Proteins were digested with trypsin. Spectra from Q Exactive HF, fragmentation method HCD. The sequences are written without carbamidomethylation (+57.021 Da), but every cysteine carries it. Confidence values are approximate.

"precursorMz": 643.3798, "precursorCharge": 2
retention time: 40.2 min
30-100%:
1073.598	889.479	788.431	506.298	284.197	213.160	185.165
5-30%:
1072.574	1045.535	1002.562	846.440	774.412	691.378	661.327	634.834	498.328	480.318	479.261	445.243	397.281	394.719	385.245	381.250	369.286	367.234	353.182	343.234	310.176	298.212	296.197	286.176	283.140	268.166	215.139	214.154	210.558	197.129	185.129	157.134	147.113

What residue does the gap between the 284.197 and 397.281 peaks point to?
The observed gap, 113.084, agrees with the residue mass of leucine or isoleucine (L/I), 113.084.

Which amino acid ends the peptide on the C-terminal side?
It is lysine (K).

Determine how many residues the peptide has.
Number of residues: 12.

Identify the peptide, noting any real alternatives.
VLALTPGQPVYK
Estimated probability: 99%

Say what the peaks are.
147.11 → y1
157.13 → internal-LA-CO
185.13 → internal-LA
185.17 → a2
197.13 → internal-PV
213.16 → b2
215.14 → internal-LT
268.17 → internal-ALT-H2O
283.14 → internal-PGQ
284.20 → b3
286.18 → internal-ALT
298.21 → internal-LAL
310.18 → y2
369.29 → a4
394.72 → y7++
397.28 → b4
445.24 → y8++
479.26 → internal-PGQPV
480.32 → b5-H2O
498.33 → b5
506.30 → y4
691.38 → y6
788.43 → y7
889.48 → y8
1002.56 → y9
1073.60 → y10

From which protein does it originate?
Circadian input-output histidine kinase CikA (sll1672, P72791), residues 620 to 631.

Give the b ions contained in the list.
b2, b3, b4 and b5.

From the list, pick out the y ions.
y1, y2, y4, y6, y7, y8, y9 and y10.